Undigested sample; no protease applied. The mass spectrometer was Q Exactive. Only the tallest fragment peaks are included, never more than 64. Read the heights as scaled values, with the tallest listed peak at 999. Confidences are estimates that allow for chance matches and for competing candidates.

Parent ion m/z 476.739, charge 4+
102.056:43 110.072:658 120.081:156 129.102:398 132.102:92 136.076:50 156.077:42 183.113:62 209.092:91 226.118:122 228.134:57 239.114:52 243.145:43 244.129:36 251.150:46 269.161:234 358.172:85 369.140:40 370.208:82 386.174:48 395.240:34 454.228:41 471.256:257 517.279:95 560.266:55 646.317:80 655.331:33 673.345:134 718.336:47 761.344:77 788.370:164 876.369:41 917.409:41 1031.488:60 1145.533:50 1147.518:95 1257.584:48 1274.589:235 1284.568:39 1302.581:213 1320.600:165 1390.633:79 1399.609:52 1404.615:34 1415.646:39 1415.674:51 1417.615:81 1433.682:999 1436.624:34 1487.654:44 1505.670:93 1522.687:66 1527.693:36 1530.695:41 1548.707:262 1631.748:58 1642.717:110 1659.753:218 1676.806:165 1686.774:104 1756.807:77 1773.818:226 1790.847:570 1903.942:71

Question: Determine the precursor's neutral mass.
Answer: The calculation (m/z − 1.00728) × 4 returns 1902.927 Da.

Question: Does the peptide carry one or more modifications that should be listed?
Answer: Affirmative: carbamidomethylation on C7.

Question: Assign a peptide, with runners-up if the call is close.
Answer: INKDIRC(+57.02)KDDEFTHL
Posterior probability: 0.99

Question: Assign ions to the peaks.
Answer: 132.10: y1, 269.16: y2, 370.21: y3, 517.28: y4, 646.32: y5, 761.34: y6, 876.37: y7, 1320.60: y10, 1433.68: y11, 1548.71: y12, 1676.81: y13, 1790.85: y14, 228.13: b2, 471.26: b4, 251.15: y2-H2O, 1302.58: y10-H2O, 1415.67: y11-H2O, 1530.70: y12-H2O, 1773.82: y14-NH3, 454.23: b4-NH3, 1903.94: precursor, 239.11: int(TH), 243.15: int(NK), 244.13: int(KD), 358.17: int(NKD), 102.06: imm. E, 110.07: imm. H, 120.08: imm. F

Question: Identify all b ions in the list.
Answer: b2 and b4.

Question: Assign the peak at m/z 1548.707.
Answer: m/z 1548.707 is assigned as y12, that is, the last 12 residues (DIRCKDDEFTHL), charge 1+.

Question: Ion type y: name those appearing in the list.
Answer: y1, y2, y3, y4, y5, y6, y7, y10, y11, y12, y13 and y14.

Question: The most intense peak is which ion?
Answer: m/z 1433.682, ion y11, the last 11 residues (IRCKDDEFTHL), charge 1+.